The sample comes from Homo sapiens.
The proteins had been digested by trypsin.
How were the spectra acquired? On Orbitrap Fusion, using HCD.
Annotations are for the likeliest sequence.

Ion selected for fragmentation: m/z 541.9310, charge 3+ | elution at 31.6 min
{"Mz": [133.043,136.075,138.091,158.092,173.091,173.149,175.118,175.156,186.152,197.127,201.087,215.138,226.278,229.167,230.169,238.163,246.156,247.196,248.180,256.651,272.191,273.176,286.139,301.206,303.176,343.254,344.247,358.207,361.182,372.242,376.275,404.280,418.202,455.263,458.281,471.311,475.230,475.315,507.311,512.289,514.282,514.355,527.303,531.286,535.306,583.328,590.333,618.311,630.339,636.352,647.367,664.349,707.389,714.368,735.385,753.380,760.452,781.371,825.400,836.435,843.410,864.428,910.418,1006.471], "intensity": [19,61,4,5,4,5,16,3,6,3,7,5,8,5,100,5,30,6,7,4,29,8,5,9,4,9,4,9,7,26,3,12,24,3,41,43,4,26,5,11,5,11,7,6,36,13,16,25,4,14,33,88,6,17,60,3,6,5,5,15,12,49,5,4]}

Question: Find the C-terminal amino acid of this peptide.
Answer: That is arginine (R).

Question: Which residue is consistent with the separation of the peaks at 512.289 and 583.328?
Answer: The gap is 71.039, which matches alanine (A), residue mass 71.037.

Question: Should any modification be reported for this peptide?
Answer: The answer is yes: a TMT 6/10/11-plex tag on the N-terminus, succinylation on K1 and carbamidomethylation on C2.

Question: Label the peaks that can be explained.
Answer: 175.12 y_1 +R; 512.29 y_4 +SHL; 256.65 y_4++; 583.33 y_5 +A; 714.37 y_6 +M; 843.41 y_7 +E; 1006.47 y_8 +Y; 458.28 b_1 +(tmt)-K(succ); 618.31 b_2 +C(cam); 781.37 b_3 +Y; 910.42 b_4 +E; 158.09 y_1-NH3; 825.40 y_7-H2O; 753.38 a_3; 133.04 C(cam) immonium; 136.08 Y immonium; 230.17 whole tag

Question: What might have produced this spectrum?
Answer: (tmt)-K(succ)C(cam)YEMASHLR
Estimated probability: 90%
Lower-ranked matches: none found

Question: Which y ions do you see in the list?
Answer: y1, y4, y5, y6, y7 and y8.

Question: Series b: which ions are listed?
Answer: b1, b2, b3 and b4.